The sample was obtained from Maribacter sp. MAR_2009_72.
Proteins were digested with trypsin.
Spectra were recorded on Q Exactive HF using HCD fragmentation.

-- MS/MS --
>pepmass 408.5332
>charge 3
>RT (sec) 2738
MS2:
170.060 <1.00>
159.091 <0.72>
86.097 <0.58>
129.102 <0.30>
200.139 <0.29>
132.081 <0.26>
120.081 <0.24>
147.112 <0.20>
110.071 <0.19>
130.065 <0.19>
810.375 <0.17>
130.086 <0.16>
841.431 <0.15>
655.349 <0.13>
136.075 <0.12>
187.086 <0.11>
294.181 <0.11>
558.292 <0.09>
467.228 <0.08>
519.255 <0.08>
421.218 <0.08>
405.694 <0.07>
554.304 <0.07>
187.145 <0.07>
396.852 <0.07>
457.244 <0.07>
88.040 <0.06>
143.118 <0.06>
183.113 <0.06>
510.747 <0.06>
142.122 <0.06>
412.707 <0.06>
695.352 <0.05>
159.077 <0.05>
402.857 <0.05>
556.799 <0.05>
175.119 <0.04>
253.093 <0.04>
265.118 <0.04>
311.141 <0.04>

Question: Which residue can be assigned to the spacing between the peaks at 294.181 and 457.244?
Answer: For a gap of 163.063, the match is tyrosine (Y), with residue mass 163.063.

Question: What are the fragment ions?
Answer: imm(L/I) (86.097), imm(D) (88.040), imm(H) (110.071), imm(F) (120.081), y1-H2O (129.102), y1-NH3 (130.086), imm(Y) (136.075), y1 (147.112), imm(W) (159.091), internal-DH (253.093), internal-TY (265.118), y2 (294.181), prec-NH3(3+) (402.857), y6(2+) (405.694), y3 (457.244), internal-IDHT (467.228), y8-NH3(2+) (510.747), y8(2+) (519.255), y4 (558.292), y5 (695.352), y6 (810.375)

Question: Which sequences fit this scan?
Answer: WNIDHTYFK
Probability: 99%

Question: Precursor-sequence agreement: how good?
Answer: Against the calculated m/z of 408.5330, the error is +0.5 ppm.

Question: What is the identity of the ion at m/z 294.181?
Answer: m/z 294.181 corresponds to y2, i.e. the last 2 residues (FK), charge 1+.

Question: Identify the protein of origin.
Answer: O-succinylhomoserine sulfhydrylase (metZ, A0ABY0U0C2, Maribacter dokdonensis), residues 125 to 133.

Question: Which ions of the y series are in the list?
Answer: y1, y2, y3, y4, y5, y6 and y8.